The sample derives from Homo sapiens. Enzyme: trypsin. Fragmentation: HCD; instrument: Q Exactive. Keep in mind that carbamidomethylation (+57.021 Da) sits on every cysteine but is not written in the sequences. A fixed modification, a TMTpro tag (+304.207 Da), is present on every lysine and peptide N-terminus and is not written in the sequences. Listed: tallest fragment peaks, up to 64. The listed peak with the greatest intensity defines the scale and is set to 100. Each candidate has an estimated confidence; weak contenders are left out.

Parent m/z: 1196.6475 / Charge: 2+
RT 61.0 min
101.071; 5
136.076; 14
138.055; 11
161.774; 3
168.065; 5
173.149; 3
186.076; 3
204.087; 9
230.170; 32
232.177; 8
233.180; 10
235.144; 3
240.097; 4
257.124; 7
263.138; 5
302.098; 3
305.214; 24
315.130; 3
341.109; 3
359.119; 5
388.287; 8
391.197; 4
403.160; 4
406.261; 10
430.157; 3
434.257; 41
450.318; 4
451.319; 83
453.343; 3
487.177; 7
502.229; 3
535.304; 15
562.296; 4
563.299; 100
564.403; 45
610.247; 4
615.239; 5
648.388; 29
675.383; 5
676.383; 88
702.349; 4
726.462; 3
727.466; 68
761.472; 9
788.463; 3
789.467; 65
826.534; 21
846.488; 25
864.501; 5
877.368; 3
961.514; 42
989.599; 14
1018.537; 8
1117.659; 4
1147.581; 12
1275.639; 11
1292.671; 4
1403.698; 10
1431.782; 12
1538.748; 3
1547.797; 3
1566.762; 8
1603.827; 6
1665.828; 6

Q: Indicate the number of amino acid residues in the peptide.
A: It has 15 residues.

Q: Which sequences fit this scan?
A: EEIIGN[Deamidated]GEQQYVYLK
How sure: secure, 99%
Other possibilities: none found

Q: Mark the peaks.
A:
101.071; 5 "immonium Q"
136.076; 14 "immonium Y"
138.055; 11 "unknown"
161.774; 3 "unknown"
168.065; 5 "unknown"
173.149; 3 "unknown"
186.076; 3 "unknown"
204.087; 9 "unknown"
230.170; 32 "unknown"
232.177; 8 "unknown"
233.180; 10 "unknown"
235.144; 3 "int(YV-CO)"
240.097; 4 "unknown"
257.124; 7 "int(QQ)"
263.138; 5 "int(YV)"
302.098; 3 "int(N[Deamidated]GE)"
305.214; 24 "tag ion"
315.130; 3 "int(GEQ)"
341.109; 3 "unknown"
359.119; 5 "int(GN[Deamidated]GE)"
388.287; 8 "unknown"
391.197; 4 "int(QYV)"
403.160; 4 "unknown"
406.261; 10 "a1"
430.157; 3 "int(N[Deamidated]GEQ)"
434.257; 41 "b1"
450.318; 4 "unknown"
451.319; 83 "y1"
453.343; 3 "unknown"
487.177; 7 "unknown"
502.229; 3 "unknown"
535.304; 15 "a2"
562.296; 4 "unknown"
563.299; 100 "b2"
564.403; 45 "y2"
610.247; 4 "unknown"
615.239; 5 "unknown"
648.388; 29 "a3"
675.383; 5 "unknown"
676.383; 88 "b3"
702.349; 4 "unknown"
726.462; 3 "unknown"
727.466; 68 "y3"
761.472; 9 "a4"
788.463; 3 "unknown"
789.467; 65 "b4"
826.534; 21 "y4"
846.488; 25 "b5"
864.501; 5 "unknown"
877.368; 3 "unknown"
961.514; 42 "b6"
989.599; 14 "y5"
1018.537; 8 "b7"
1117.659; 4 "y6"
1147.581; 12 "b8"
1275.639; 11 "b9"
1292.671; 4 "unknown"
1403.698; 10 "b10"
1431.782; 12 "y9"
1538.748; 3 "unknown"
1547.797; 3 "unknown"
1566.762; 8 "b11"
1603.827; 6 "y11"
1665.828; 6 "b12"

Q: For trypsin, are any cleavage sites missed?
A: No, none.

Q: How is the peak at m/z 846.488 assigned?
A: For m/z 846.488, the assignment is b5: the first 5 residues (EEIIG), charge 1+.

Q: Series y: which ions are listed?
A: y1, y2, y3, y4, y5, y6, y9 and y11.